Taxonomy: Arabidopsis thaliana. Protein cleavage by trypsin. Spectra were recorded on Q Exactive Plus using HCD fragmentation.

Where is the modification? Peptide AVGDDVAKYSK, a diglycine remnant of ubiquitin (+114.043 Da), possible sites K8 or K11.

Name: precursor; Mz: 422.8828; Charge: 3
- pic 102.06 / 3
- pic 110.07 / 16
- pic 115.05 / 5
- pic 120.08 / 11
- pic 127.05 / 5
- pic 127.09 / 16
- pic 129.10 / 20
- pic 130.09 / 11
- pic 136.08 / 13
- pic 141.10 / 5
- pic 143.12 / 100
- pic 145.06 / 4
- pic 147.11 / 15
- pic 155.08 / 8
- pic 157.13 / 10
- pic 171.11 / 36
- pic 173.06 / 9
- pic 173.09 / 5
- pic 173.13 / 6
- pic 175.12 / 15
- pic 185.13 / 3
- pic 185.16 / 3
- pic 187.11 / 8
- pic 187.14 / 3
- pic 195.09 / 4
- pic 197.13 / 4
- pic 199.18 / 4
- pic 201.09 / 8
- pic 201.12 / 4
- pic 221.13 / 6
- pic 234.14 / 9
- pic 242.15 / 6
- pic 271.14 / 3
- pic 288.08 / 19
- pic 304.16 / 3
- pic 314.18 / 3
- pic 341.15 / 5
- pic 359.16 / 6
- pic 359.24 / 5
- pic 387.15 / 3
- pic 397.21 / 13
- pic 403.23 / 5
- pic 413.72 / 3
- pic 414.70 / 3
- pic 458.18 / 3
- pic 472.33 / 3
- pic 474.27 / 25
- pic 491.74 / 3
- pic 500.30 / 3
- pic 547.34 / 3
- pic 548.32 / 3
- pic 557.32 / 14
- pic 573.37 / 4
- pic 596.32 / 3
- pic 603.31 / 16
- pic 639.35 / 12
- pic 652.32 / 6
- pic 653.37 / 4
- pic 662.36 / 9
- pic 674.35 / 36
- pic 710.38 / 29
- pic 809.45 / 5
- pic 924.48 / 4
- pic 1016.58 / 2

It is K8, and not K11, that fits y1 at 147.11, y2 at 234.14 and y3 at 397.21. The modification sits at K8, so the peptide is AVGDDVAK[GG]YSK.

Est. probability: 0.99
What each peak is:
ion	m/z
y1-H2O	129.10
y1-NH3	130.09
imm(Y)	136.08
a2	143.12
y1	147.11
b2	171.11
y2	234.14
int(GDD)	288.08
int(VGDD)	387.15
y3	397.21
b5	458.18
y4	639.35
y5	710.38
y6	809.45
y7	924.48